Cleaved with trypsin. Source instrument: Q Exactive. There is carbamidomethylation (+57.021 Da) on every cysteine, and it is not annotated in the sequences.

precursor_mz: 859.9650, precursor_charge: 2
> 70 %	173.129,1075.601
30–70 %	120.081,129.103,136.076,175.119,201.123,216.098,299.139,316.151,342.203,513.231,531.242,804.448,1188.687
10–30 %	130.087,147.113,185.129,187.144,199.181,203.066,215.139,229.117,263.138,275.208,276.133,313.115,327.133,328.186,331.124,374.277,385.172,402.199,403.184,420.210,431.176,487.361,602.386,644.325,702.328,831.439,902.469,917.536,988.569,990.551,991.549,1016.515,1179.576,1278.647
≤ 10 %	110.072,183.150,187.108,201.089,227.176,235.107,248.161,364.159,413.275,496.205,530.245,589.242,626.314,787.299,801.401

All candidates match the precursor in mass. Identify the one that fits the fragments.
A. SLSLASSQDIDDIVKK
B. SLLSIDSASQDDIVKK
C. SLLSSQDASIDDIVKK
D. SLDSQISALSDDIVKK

(D)
Compare the matched b and y ions: 6 for A, 6 for B, 8 for C and 15 for D.

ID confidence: confident
Ion assignments: 129.103 -> y_1-H2O, 130.087 -> y_1-NH3, 147.113 -> y_1, 173.129 -> a_2, 185.129 -> internal-AL, 201.123 -> b_2, 203.066 -> internal-DS, 216.098 -> internal-SQ, 229.117 -> internal-LD, 275.208 -> y_2, 313.115 -> internal-DSQ-H2O, 316.151 -> b_3, 328.186 -> internal-DIV, 331.124 -> internal-DSQ, 374.277 -> y_3, 385.172 -> b_4-H2O, 403.184 -> b_4, 431.176 -> internal-LSDD, 487.361 -> y_4, 513.231 -> b_5-H2O, 531.242 -> b_5, 602.386 -> y_5, 626.314 -> b_6-H2O, 644.325 -> b_6, 804.448 -> y_7, 917.536 -> y_8, 988.569 -> y_9, 1075.601 -> y_10, 1188.687 -> y_11